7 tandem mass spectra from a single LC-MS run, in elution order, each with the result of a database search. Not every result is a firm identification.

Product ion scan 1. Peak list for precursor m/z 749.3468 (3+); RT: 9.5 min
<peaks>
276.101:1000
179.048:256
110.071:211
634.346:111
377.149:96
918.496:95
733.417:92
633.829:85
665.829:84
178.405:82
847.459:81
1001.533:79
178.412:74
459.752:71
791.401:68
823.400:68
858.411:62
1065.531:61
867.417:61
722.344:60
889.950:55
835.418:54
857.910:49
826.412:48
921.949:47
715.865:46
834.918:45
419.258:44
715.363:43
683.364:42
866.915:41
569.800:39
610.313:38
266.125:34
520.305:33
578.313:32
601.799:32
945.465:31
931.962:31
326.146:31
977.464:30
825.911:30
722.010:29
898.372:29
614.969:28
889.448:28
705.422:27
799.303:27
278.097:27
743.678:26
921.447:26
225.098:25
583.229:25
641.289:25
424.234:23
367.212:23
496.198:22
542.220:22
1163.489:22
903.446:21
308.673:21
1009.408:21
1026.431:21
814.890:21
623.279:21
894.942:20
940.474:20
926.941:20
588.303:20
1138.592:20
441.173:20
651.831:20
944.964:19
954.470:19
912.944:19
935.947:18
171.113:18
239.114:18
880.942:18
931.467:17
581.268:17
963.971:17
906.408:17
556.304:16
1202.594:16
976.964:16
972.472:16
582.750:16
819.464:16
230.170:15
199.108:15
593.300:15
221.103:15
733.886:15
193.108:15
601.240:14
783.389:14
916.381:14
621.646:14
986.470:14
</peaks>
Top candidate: (+304.21)-NTNVNAM(+15.99)HQVTDSHTPC(+57.02)
Assignment confidence: confident
Peak labels: 179.05 = y1 +C(+57.02) | 276.10 = y2 +P | 377.15 = y3 +T | 601.24 = y5 +SH | 916.38 = y8 +VTD | 419.26 = b1 +(+304.21)-N | 520.31 = b2 +T | 634.35 = b3 +N | 733.42 = b4 +V | 847.46 = b5 +N | 918.50 = b6 +A | 1065.53 = b7 +M(+15.99) | 1202.59 = b8 +H | 601.80 = b8^2+ | 665.83 = b9^2+ +Q | 715.36 = b10^2+ +V | 823.40 = b12^2+ +TD | 866.92 = b13^2+ +S | 496.20 = y4-18 | 583.23 = y5-18 | 799.30 = y7-18 | 898.37 = y8-18 | 1026.43 = y9-18 | 1163.49 = y10-18 | 1001.53 = b7-64 | 1138.59 = b8-64 | 814.89 = b12-17^2+ | 857.91 = b13-18^2+ | 976.96 = b15-18^2+ | 977.46 = b15-17^2+ | 705.42 = a4 | 819.46 = a5 | 743.68 = precursor-17^3+ | 171.11 = internal-TP-28 | 199.11 = internal-TP | 221.10 = internal-HT-18 | 225.10 = internal-SH | 239.11 = internal-HT | 266.13 = internal-HQ | 326.15 = internal-SHT | 441.17 = internal-TDSH | 110.07 = immonium H | 715.87 = b10^2+ isotope | 858.41 = b13-18^2+ isotope | 867.42 = b13^2+ isotope

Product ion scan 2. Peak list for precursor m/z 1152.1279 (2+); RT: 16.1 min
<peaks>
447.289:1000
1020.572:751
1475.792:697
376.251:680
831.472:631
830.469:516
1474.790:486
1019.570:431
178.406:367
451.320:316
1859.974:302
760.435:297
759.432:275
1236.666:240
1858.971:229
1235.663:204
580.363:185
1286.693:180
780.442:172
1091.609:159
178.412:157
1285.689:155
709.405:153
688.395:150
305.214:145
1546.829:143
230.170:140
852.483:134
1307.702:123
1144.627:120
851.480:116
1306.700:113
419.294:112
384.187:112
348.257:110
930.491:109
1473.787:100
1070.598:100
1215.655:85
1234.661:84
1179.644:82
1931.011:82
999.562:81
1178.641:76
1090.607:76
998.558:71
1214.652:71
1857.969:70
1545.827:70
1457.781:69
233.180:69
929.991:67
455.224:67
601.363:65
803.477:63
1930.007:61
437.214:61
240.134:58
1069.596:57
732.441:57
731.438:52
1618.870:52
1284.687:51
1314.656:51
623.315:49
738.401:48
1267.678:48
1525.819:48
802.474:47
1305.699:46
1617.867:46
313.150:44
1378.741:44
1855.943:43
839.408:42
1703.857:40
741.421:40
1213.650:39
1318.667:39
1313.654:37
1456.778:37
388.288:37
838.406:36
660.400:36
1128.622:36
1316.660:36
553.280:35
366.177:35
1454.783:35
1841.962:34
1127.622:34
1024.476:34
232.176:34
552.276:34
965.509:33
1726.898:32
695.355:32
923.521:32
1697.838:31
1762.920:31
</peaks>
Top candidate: (+304.21)-AAPGSAAPAAGSAPAAAEEK(+304.21)
Assignment confidence: confident
Peak labels: 451.32 = y1 +K(+304.21) | 580.36 = y2 +E | 709.41 = y3 +E | 780.44 = y4 +A | 851.48 = y5 +A | 1019.57 = y7 +PA | 1090.61 = y8 +A | 1234.66 = y10 +GS | 1305.70 = y11 +A | 1473.79 = y13 +PA | 376.25 = b1 +(+304.21)-A | 447.29 = b2 +A | 601.36 = b4 +PG | 688.40 = b5 +S | 759.43 = b6 +A | 830.47 = b7 +A | 998.56 = b9 +PA | 1069.60 = b10 +A | 1213.65 = b12 +GS | 1284.69 = b13 +A | 741.42 = b6-18 | 348.26 = a1 | 419.29 = a2 | 660.40 = a5 | 731.44 = a6 | 802.47 = a7 | 240.13 = internal-AAP | 313.15 = internal-APGS | 384.19 = internal-PGSAA | 455.22 = internal-PAAGSA | 305.21 = whole tag | 999.56 = b9 isotope

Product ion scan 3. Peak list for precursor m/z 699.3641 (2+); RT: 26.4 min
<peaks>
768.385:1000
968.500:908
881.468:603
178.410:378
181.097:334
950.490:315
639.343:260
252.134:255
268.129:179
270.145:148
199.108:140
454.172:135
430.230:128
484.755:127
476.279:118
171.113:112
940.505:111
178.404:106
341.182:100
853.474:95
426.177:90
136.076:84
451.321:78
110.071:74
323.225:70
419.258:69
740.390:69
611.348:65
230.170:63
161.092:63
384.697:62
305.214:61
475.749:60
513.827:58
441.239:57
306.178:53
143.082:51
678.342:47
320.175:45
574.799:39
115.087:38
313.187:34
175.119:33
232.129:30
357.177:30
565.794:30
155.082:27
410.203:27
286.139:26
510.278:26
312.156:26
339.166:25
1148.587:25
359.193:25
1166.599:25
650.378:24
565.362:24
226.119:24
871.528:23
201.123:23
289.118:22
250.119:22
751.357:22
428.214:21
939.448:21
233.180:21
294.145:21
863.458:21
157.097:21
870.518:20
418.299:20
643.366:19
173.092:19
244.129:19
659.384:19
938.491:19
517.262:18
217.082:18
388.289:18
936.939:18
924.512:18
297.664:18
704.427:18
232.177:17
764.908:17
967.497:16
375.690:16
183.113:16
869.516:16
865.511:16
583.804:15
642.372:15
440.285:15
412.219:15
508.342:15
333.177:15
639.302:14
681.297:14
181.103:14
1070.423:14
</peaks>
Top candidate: (+304.21)-NGYELSPTAAA
Assignment confidence: confident
Peak labels: 161.09 = y2 +AA | 232.13 = y3 +A | 333.18 = y4 +T | 430.23 = y5 +P | 517.26 = y6 +S | 419.26 = b1 +(+304.21)-N | 476.28 = b2 +G | 639.34 = b3 +Y | 768.39 = b4 +E | 881.47 = b5 +L | 968.50 = b6 +S | 1166.60 = b8 +PT | 143.08 = y2-18 | 412.22 = y5-18 | 751.36 = b4-17 | 863.46 = b5-18 | 950.49 = b6-18 | 1148.59 = b8-18 | 611.35 = a3 | 740.39 = a4 | 853.47 = a5 | 940.51 = a6 | 155.08 = internal-TA-18 | 171.11 = internal-PT-28 | 173.09 = internal-TA | 181.10 = internal-PT-18 | 183.11 = internal-LS-18 | 199.11 = internal-PT | 201.12 = internal-LS | 226.12 = internal-TAA-18 | 244.13 = internal-TAA | 252.13 = internal-PTA-18 | 268.13 = internal-SPT-18 | 270.15 = internal-PTA | 286.14 = internal-SPT | 341.18 = internal-PTAA | 357.18 = internal-SPTA | 136.08 = immonium Y | 305.21 = whole tag

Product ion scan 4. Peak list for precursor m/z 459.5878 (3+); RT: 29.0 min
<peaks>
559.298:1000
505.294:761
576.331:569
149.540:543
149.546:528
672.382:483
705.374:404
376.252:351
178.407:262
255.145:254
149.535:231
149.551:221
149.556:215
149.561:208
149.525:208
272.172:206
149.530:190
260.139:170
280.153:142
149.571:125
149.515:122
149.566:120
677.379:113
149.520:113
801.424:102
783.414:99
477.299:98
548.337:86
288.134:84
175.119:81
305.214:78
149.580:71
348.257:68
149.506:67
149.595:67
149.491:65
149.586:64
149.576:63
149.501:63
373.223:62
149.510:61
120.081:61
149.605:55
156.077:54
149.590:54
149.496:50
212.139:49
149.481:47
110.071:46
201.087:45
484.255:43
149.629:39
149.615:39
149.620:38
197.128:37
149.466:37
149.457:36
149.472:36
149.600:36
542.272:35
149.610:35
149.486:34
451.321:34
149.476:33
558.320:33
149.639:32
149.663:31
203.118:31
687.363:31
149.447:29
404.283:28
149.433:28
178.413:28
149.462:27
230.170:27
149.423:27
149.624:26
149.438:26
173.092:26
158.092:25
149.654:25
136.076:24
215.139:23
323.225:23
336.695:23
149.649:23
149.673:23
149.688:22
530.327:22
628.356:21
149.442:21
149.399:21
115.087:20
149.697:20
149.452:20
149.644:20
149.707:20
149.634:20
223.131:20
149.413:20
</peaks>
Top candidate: (+304.21)-AEAELGT(-18.01)FPR
Assignment confidence: fairly confident
Peak labels: 175.12 = y1 +R | 272.17 = y2 +P | 559.30 = y5 +GT(-18.01)F | 280.15 = y5^2+ | 672.38 = y6 +L | 336.70 = y6^2+ | 801.42 = y7 +E | 376.25 = b1 +(+304.21)-A | 505.29 = b2 +E | 576.33 = b3 +A | 705.37 = b4 +E | 158.09 = y1-17 | 255.15 = y2-17 | 542.27 = y5-17 | 783.41 = y7-18 | 558.32 = b3-18 | 687.36 = b4-18 | 348.26 = a1 | 477.30 = a2 | 548.34 = a3 | 677.38 = a4 | 173.09 = internal-EA-28 | 201.09 = internal-EA | 288.13 = internal-GT(-18.01)F | 120.08 = immonium F | 305.21 = whole tag

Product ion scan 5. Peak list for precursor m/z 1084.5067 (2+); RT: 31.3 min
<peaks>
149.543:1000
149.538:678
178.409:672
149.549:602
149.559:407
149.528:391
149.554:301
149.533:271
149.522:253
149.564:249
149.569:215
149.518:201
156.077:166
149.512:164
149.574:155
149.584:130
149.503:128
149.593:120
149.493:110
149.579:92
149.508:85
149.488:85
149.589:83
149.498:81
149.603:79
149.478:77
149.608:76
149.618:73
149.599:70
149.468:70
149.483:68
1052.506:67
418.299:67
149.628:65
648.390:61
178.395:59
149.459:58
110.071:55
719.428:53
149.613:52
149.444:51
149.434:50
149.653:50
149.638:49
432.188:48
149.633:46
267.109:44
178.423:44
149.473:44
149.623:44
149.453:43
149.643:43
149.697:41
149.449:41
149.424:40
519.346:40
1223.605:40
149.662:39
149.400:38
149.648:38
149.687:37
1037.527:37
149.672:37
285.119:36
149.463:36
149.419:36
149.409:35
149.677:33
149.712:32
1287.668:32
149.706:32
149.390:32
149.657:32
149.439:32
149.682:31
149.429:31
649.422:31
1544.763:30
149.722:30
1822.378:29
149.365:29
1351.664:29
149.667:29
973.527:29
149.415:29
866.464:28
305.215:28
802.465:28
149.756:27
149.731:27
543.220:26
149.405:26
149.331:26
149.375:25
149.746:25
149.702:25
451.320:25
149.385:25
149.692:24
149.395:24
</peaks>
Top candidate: (+304.21)-LTEAM(+15.99)GGGWQQEQFEH
Assignment confidence: fairly confident
Peak labels: 156.08 = y1 +H | 285.12 = y2 +E | 432.19 = y3 +F | 418.30 = b1 +(+304.21)-L | 519.35 = b2 +T | 648.39 = b3 +E | 719.43 = b4 +A | 866.46 = b5 +M(+15.99) | 1037.53 = b8 +GGG | 1223.61 = b9 +W | 1351.66 = b10 +Q | 267.11 = y2-18 | 543.22 = y4-17 | 802.47 = b5-64 | 973.53 = b8-64 | 1287.67 = b10-64 | 1544.76 = b12-64 | 1052.51 = precursor-64^2+ | 110.07 = immonium H | 305.22 = whole tag

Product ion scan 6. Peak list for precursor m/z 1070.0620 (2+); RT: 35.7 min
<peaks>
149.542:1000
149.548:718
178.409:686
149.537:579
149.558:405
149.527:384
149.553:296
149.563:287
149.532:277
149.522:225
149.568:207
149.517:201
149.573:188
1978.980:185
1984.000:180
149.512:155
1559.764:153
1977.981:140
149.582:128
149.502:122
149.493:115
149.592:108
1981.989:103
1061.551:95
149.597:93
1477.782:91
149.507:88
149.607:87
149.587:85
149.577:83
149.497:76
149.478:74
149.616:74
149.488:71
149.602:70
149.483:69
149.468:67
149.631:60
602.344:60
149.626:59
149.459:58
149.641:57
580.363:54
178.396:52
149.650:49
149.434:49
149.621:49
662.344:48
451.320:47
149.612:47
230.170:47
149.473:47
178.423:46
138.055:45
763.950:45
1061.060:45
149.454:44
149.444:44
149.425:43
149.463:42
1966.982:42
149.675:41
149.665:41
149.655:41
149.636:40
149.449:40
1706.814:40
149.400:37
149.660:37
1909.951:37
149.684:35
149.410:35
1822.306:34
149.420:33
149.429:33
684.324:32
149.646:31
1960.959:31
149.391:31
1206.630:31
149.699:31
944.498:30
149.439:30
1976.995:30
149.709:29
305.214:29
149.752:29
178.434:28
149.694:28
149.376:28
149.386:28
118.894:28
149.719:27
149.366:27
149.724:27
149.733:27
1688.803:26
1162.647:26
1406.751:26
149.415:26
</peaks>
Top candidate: none found

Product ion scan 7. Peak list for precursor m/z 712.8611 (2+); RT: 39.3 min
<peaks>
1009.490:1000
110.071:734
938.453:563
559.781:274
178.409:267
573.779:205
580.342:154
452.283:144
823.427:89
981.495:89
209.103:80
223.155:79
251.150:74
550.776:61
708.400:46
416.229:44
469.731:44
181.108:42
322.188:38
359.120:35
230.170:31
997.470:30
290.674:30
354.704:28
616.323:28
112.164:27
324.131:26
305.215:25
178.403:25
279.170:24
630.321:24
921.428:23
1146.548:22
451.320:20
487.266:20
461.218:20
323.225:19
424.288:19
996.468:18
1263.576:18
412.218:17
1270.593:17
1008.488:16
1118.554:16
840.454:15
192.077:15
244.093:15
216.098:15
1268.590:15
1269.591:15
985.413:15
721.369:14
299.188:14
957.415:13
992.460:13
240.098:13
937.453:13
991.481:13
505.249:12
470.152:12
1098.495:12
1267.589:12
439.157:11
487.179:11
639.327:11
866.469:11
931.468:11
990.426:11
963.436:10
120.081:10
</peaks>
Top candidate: (+304.21)-FQQDDAHIF
Assignment confidence: confident
Peak labels: 279.17 = y2 +IF | 416.23 = y3 +H | 487.27 = y4 +A | 452.28 = b1 +(+304.21)-F | 580.34 = b2 +Q | 708.40 = b3 +Q | 823.43 = b4 +D | 938.45 = b5 +D | 1009.49 = b6 +A | 1146.55 = b7 +H | 573.78 = b7^2+ | 630.32 = b8^2+ +I | 921.43 = b5-17 | 991.48 = b6-18 | 992.46 = b6-17 | 424.29 = a1 | 981.50 = a6 | 1118.55 = a7 | 181.11 = internal-AH-28 | 209.10 = internal-AH | 216.10 = internal-QD-28 | 223.16 = internal-HI-28 | 244.09 = internal-QD | 251.15 = internal-HI | 322.19 = internal-AHI | 324.13 = internal-DAH | 359.12 = internal-QDD | 439.16 = internal-DDAH | 487.18 = internal-QQDD | 110.07 = immonium H | 120.08 = immonium F | 305.22 = whole tag

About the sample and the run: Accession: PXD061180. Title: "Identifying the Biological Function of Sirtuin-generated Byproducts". The material is from Homo sapiens. Experimental condition: strain: HCT116; material: cell lysate; extract: soluble fraction after 48-58 °C heat gradient; multiplexed treatments: water control, O-acetyl-ADP-ribose, ADP-ribose, nicotinamide, NAD, AMP (1 mM each). The protein sample was treated with trypsin for digestion. The mass spectrometer used was Orbitrap Fusion Lumos, with HCD as the fragmentation method.